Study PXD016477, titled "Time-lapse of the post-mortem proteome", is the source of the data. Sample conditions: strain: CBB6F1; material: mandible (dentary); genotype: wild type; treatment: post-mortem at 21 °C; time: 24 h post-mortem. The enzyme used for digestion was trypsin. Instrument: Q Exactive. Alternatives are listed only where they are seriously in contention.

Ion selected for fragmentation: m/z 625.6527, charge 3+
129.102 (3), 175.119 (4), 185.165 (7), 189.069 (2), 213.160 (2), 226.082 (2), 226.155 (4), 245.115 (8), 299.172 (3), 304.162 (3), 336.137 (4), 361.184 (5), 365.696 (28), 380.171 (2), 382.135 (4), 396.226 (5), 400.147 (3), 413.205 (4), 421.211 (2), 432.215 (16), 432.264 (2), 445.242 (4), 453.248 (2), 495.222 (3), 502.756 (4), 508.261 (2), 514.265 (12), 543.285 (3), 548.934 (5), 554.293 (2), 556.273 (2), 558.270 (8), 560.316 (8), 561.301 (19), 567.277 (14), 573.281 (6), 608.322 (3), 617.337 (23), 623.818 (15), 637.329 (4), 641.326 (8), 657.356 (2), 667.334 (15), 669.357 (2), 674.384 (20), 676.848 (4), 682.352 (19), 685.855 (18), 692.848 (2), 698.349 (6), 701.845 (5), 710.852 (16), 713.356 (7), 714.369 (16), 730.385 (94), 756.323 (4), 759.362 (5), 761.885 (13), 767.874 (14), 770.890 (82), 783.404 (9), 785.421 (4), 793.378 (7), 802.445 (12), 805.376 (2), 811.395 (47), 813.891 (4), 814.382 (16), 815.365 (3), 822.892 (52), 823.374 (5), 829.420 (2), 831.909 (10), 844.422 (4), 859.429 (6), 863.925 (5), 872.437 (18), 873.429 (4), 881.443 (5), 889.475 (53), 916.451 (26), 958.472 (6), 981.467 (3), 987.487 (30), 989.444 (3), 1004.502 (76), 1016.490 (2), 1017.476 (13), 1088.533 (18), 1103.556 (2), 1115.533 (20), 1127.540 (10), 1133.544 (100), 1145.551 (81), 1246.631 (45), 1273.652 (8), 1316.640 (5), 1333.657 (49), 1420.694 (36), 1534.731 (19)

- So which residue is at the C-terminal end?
  That is arginine (R).

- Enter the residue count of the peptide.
  16 amino acid residues.

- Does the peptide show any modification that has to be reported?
  Nope.

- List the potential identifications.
  IVQNSSLEDSQIEKER
Reliability: 99%
Alternative assignments: none in contention

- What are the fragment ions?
  175.119 -> y1; 304.162 -> y2; 561.301 -> y4; 674.384 -> y5; 802.445 -> y6; 889.475 -> y7; 445.242 -> y7^2; 1004.502 -> y8; 502.756 -> y8^2; 1133.544 -> y9; 567.277 -> y9^2; 1246.631 -> y10; 623.818 -> y10^2; 1333.657 -> y11; 667.334 -> y11^2; 1420.694 -> y12; 710.852 -> y12^2; 1534.731 -> y13; 767.874 -> y13^2; 831.909 -> y14^2; 881.443 -> y15^2; 213.160 -> b2; 543.285 -> y4-H2O; 657.356 -> y5-NH3; 785.421 -> y6-NH3; 1115.533 -> y9-H2O; 558.270 -> y9-H2O^2; 1316.640 -> y11-NH3; 701.845 -> y12-H2O^2; 759.362 -> y13-NH3^2; 822.892 -> y14-H2O^2; 185.165 -> a2

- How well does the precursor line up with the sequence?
  theoretical_mz=625.6533; error=-1.0 ppm.

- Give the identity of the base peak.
  Peak at m/z 1133.544, assigned y9: the last 9 residues (EDSQIEKER), charge 1+.